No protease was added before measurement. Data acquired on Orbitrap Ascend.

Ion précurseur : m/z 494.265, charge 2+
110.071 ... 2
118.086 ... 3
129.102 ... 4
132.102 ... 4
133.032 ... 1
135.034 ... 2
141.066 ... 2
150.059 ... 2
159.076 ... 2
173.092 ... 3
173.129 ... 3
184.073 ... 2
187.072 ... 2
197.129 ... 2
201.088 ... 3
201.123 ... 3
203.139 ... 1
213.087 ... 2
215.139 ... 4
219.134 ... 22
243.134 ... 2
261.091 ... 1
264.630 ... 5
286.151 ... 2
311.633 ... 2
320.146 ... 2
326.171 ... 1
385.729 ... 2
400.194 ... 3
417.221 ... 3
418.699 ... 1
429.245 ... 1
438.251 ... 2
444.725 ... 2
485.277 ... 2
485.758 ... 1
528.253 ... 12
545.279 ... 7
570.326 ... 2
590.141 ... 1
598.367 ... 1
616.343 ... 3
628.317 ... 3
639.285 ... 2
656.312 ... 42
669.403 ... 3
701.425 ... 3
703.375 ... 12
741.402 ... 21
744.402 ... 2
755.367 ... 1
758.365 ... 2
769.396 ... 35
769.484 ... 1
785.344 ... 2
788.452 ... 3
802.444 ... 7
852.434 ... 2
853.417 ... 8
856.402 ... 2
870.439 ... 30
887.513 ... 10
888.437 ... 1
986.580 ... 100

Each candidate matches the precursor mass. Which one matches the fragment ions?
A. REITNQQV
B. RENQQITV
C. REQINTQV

Select B (RENQQITV).

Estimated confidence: 99%
Annotation: 118.086 (y1); 197.129 (internal IT-H2O); 201.123 (y2-H2O); 215.139 (internal IT); 219.134 (y2); 264.630 (b4²⁺); 286.151 (b2); 320.146 (b5-NH3²⁺); 400.194 (b3); 528.253 (b4); 570.326 (y5-H2O); 628.317 (a5); 639.285 (b5-NH3); 656.312 (b5); 741.402 (a6); 769.396 (b6); 852.434 (b7-H2O); 853.417 (b7-NH3); 870.439 (b7)